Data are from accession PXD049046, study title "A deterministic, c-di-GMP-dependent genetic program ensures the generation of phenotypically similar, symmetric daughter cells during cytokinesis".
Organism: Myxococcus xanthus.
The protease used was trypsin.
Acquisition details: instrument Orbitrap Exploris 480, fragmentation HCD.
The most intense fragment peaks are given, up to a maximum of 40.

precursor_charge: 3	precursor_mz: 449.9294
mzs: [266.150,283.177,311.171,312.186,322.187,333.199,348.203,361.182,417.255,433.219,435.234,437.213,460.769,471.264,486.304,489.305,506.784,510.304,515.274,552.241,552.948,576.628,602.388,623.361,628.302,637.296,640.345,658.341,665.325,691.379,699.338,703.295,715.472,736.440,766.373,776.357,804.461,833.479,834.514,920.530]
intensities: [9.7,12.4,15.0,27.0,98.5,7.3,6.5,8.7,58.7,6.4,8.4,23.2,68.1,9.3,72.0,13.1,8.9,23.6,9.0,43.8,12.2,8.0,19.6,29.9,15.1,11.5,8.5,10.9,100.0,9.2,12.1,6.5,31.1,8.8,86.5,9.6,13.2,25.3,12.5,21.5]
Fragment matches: 486.30 y4; 623.36 y5 +H; 312.19 y5++; 736.44 y6 +L; 417.26 y7++ +P; 920.53 y8 +S; 460.77 y8++; 510.30 y9++ +V; 311.17 b4-H2O; 471.26 b10-H2O++; 348.20 internal-PLH; 435.23 internal-SPLH
Assignment: AGSLVSPLHPTLR
Confidence in the match: 99%
Competing matches: none
Molecular formula: C60H102N18O17 | Calculated monoisotopic mass: 1346.7670 Da | Precursor mass error: -0.5 ppm | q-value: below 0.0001